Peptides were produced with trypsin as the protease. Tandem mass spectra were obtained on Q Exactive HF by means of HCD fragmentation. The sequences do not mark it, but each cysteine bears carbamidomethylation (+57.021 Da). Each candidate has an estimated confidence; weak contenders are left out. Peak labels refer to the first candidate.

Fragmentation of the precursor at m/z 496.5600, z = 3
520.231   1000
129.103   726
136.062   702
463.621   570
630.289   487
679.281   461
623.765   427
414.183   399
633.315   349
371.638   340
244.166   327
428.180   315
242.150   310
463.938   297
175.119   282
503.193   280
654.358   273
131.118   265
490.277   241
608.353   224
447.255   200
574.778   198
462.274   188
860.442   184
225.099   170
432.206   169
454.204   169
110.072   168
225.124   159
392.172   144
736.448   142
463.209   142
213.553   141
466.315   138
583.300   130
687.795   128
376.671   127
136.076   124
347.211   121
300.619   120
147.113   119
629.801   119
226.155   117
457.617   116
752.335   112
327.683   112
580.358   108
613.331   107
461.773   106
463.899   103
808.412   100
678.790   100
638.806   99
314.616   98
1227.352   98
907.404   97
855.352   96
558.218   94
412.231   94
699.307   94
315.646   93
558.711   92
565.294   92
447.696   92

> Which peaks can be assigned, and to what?
H immonium 110.07, y1 175.12, b2 225.10, internal-LGA 242.15, b5++ 314.62, b7++ 371.64, y3 392.17, b8++ 428.18, y4 463.21, p-H3PO4+++ 463.90, y5 520.23, y12-H3PO4++ 583.30, y6 633.32, b8 855.35, y9 860.44

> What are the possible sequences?
  SHS(ph)VHGGLLGAGCR: fairly high

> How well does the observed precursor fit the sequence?
theoretical_mz=496.5573; error=+5.5 ppm.

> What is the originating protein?
Leucine-rich repeat and fibronectin type-III domain-containing protein 4 (LRFN4, Q6PJG9), residues 608 to 621.

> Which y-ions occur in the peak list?
y1, y3, y4, y5, y6 and y9.

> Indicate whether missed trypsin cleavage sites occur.
No missed sites.